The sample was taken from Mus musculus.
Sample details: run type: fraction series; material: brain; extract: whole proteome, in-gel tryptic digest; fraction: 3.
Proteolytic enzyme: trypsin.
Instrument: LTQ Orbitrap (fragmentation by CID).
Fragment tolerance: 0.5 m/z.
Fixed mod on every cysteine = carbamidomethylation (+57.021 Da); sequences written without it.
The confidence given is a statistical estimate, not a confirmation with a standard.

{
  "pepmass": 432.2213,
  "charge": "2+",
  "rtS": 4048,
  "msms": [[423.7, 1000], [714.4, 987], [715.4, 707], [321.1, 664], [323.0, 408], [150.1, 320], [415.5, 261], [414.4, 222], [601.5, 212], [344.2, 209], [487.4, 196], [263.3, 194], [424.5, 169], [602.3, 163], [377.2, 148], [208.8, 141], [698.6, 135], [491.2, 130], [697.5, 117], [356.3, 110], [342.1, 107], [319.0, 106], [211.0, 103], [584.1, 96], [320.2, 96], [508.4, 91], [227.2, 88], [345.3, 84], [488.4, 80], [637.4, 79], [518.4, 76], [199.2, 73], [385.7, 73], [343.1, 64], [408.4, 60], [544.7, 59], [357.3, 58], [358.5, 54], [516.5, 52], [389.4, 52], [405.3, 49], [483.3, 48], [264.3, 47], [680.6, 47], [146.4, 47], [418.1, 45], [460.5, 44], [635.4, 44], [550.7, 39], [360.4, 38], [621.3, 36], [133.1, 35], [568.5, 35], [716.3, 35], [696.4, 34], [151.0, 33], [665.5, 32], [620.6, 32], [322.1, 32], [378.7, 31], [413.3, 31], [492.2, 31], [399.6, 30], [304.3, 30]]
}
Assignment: LLEMNLM 98%
Molecular formula: C37H66N8O11S2
Precursor error: -1.4 ppm
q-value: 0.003
Neutral mass: 862.428 Da
Assigned peaks: 150.1 = y1 | 263.3 = y2 | 377.2 = y3 | 508.4 = y4 | 227.2 = b2 | 356.3 = b3 | 487.4 = b4 | 601.5 = b5 | 714.4 = b6 | 491.2 = y4-NH3 | 696.4 = b6-H2O | 697.5 = b6-NH3 | 199.2 = a2 | 423.7 = parent-H2O++ | 488.4 = b4 isotope | 492.2 = y4-NH3 isotope